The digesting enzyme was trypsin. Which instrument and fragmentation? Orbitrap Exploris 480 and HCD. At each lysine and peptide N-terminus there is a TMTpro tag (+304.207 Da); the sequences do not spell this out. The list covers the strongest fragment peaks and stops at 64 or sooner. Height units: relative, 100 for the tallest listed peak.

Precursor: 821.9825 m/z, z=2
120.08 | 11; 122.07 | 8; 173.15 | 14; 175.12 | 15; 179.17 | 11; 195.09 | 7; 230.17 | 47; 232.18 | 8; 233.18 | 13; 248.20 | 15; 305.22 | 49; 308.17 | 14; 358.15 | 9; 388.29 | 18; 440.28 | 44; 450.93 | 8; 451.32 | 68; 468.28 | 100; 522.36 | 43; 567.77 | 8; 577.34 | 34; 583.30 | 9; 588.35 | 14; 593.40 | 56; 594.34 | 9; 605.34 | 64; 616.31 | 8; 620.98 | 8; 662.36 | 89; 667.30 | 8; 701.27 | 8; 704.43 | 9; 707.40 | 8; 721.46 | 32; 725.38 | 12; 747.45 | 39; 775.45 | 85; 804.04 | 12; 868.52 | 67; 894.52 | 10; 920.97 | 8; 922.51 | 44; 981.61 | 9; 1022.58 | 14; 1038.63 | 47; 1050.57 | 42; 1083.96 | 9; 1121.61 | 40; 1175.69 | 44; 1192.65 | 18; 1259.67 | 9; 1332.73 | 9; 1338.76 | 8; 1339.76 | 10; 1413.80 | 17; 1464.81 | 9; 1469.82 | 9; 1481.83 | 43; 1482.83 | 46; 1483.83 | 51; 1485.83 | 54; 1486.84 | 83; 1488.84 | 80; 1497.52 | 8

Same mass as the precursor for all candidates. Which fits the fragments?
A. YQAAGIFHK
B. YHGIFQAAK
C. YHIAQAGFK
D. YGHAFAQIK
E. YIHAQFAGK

Chosen: B (YHGIFQAAK).

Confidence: 0.99
Explained peaks: 451.32 (y1), 522.36 (y2), 593.40 (y3), 721.46 (y4), 868.52 (y5), 981.61 (y6), 1038.63 (y7), 1175.69 (y8), 588.35 (y8^2+), 468.28 (b1), 605.34 (b2), 662.36 (b3), 775.45 (b4), 922.51 (b5), 1050.57 (b6), 1121.61 (b7), 1192.65 (b8), 704.43 (y4-NH3), 440.28 (a1), 577.34 (a2), 747.45 (a4), 894.52 (a5), 1022.58 (a6), 195.09 (int HG), 308.17 (int HGI), 120.08 (Imm-F), 305.22 (cleaved tag)